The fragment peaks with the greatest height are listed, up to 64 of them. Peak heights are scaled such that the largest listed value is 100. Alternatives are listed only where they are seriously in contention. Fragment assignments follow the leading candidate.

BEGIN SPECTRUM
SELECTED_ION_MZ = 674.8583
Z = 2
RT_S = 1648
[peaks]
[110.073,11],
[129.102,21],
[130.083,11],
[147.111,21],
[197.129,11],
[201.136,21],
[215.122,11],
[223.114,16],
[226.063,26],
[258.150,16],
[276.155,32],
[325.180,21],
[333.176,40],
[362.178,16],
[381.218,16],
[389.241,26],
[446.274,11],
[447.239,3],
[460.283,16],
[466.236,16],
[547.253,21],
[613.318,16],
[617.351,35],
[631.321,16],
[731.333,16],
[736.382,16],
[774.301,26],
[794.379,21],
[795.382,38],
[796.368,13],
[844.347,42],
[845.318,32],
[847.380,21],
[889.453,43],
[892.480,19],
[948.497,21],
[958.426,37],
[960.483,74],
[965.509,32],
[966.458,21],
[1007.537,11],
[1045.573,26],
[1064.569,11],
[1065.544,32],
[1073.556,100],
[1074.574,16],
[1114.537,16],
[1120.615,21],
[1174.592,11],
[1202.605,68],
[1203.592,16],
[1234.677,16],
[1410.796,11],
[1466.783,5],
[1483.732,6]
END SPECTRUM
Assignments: {"147.111": "y1 +K", "276.155": "y2 +E", "389.241": "y3 +L", "460.283": "y4 +A", "736.382": "y6 +FE", "892.480": "y7 +R", "1120.615": "y9 +LD", "617.351": "y10^2 +L", "889.453": "b7", "960.483": "b8 +A", "1073.556": "b9 +L", "1202.605": "b10 +E", "129.102": "y1-18", "258.150": "y2-18", "1045.573": "a9"}
Proposed sequence: DLLDRFEALEK
Confidence in the match: high
Alternative assignments: none
Mods: none
Elemental formula: C60H97N15O20
Mass error: -1.0 ppm
Explained intensity: 42%
Bonds covered: 8 of 10
From protein: glutathione transferase (A0A8C4HZ74)
Measured neutral mass: 1347.702 Da

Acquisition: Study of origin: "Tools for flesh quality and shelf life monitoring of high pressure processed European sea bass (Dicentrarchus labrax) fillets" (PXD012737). The analysed material came from Dicentrarchus labrax. Recorded for this sample: run type: pooled QC. The digestion used trypsin. Spectrometer: TripleTOF 5600.